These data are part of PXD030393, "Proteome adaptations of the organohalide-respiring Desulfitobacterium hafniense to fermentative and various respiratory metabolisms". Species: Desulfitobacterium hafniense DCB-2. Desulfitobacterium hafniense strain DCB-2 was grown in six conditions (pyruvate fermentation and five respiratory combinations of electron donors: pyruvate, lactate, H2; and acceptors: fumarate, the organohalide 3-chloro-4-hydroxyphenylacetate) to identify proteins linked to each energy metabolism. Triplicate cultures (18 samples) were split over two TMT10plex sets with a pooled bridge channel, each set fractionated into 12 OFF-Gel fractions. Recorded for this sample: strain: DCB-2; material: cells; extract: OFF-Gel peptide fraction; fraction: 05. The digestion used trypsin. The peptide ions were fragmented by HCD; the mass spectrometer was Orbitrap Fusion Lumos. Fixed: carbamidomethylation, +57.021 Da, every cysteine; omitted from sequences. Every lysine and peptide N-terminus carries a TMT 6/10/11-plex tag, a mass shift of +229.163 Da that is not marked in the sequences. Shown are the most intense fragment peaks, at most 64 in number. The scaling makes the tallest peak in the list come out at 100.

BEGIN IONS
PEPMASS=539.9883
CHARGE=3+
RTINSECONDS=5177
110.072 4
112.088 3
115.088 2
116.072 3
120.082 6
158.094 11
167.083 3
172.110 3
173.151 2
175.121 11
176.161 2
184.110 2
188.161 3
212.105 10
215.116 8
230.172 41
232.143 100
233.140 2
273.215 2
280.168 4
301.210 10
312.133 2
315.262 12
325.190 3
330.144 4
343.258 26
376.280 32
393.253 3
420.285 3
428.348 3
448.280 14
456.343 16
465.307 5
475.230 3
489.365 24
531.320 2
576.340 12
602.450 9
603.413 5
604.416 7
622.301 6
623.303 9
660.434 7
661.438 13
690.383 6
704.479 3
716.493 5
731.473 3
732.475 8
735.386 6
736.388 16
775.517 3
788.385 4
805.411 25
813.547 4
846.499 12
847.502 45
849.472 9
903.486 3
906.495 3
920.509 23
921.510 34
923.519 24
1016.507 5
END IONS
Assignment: AFQNDPNLLK
Probability correct: 99%
Runners-up: none found
Modified residues: only the fixed ones
Chemical formula: C68[13C]8H122N16[15N]2O20
Intensity explained: 29%
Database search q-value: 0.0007
Protein match: O-antigen polymerase (Dhaf_4478, B8FWI1)
Residues: 77-86
Organism: Desulfitobacterium hafniense
Measured neutral mass: 1616.943 Da
Order taken from the database: none
Fragment matches:
ion	m/z
y1	376.28
y2	489.37
y3	602.45
y4	716.49
y5	813.55
b1	301.21
b2	448.28
b3	576.34
b4	690.38
b5	805.41
b7	1016.51
b5-NH3	788.39
a1	273.22
a2	420.29
PNL internal	325.19
immonium F	120.08
intact tag	230.17
Further peaks fit a co-eluting peptide: LIFGADGR (2+), giving y1 175.12, y2 232.14, b2 456.34, y5 475.23, b3 603.41, y6 622.30, b4 660.43, b5 731.47, y7 735.39, b6 846.50